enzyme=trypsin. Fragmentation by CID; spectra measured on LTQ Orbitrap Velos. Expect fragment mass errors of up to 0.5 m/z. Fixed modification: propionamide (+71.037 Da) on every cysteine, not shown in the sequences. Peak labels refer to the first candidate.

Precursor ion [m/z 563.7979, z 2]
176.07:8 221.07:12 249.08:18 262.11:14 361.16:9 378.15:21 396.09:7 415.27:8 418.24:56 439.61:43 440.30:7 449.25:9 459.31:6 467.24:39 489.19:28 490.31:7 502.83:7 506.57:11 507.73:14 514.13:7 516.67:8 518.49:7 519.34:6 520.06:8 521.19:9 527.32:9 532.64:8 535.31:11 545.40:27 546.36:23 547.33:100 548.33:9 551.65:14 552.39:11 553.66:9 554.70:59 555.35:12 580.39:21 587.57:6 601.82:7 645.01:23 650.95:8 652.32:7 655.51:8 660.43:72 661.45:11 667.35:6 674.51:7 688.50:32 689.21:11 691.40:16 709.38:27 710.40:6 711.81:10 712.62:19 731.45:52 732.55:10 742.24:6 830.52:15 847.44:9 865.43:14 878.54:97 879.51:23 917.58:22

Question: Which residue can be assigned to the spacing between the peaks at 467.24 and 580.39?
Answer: The peaks are 113.15 apart, matching leucine or isoleucine (L/I) with residue mass 113.08.

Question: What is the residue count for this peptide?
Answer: Residues: 10.

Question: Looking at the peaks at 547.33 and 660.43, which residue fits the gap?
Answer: Observed difference: 113.10. Matching residue: leucine or isoleucine (L/I). Residue mass: 113.08.

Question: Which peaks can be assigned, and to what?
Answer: 262.11 (y2 +SR), 361.16 (y3 +V), 418.24 (y4 +G), 547.33 (y5 +E), 660.43 (y6 +I), 731.45 (y7 +A), 878.54 (y8 +F), 439.61 (y8++), 249.08 (b2 +FT), 396.09 (b3 +F), 467.24 (b4 +A), 580.39 (b5 +I), 709.38 (b6 +E), 865.43 (b8 +GV), 378.15 (b3-H2O), 449.25 (b4-H2O), 691.40 (b6-H2O), 847.44 (b8-H2O), 221.07 (a2), 552.39 (a5), 554.70 (p-H2O++), 548.33 (y5 isotope), 661.45 (y6 isotope), 710.40 (b6 isotope), 732.55 (y7 isotope), 879.51 (y8 isotope)

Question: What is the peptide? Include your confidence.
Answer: FTFAIEGVSR
Probability: 99%

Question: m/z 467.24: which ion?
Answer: Peak m/z 467.24 -> b4: the first 4 residues (FTFA), charge 1+.

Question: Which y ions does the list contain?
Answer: y2, y3, y4, y5, y6, y7 and y8.

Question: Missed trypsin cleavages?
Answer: It has none.